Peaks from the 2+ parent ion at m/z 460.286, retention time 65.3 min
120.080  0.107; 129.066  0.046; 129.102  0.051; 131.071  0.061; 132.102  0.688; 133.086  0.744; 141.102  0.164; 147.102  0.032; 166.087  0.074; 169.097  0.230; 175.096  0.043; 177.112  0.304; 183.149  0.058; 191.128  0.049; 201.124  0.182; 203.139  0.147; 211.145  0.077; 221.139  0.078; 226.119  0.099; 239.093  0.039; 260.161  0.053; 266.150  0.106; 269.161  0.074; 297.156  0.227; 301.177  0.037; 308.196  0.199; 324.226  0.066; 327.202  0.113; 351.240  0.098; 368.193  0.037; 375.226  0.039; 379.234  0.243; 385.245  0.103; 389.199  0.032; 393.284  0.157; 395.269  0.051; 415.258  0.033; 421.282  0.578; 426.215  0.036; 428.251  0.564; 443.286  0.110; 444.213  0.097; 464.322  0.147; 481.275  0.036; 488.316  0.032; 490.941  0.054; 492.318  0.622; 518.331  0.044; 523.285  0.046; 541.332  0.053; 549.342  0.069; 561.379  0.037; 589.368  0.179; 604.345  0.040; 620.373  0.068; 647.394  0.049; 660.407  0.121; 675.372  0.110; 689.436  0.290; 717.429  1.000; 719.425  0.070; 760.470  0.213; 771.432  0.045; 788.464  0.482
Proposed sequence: APPLLPAGAL 99%
Elemental formula: C44H74N10O11
Share of listed intensity explained: 68%
Backbone bonds with an ion: 8 of 9
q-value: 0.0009
From protein: Protein AF-17 (MLLT6, P55198)
Position in protein: 1018-1027
Species: Homo sapiens
Residues the ladder does not order: A1-P2
Peak identities: 129.066 = int. AG, 132.102 = y1, 141.102 = a2, 169.097 = b2, 183.149 = int. PL-CO, 203.139 = y2, 211.145 = int. PL, 226.119 = int. PAG, 260.161 = y3, 266.150 = b3, 297.156 = int. PAGA, 308.196 = int. PPL, 324.226 = int. PLL, 351.240 = a4, 379.234 = b4, 421.282 = int. PPLL, 428.251 = y5, 464.322 = a5, 492.318 = b5, 518.331 = int. PPLLP, 541.332 = y6, 549.342 = int. PLLPAG, 561.379 = a6, 589.368 = b6, 660.407 = b7, 689.436 = a8, 717.429 = b8, 760.470 = a9, 788.464 = b9

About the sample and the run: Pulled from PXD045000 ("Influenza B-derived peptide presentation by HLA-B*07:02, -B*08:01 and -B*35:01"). The sample under study is from Homo sapiens. Sample conditions: strain: C1R.B*07:02; material: B-lymphoblastoid cells; genotype: transfected with HLA-B*07:02; treatment: uninfected; extract: HLA class I peptides immunopurified with W6/32 antibody; fraction: pool 4. Which protease was used? None; the peptides were measured undigested. Instrument: Q Exactive.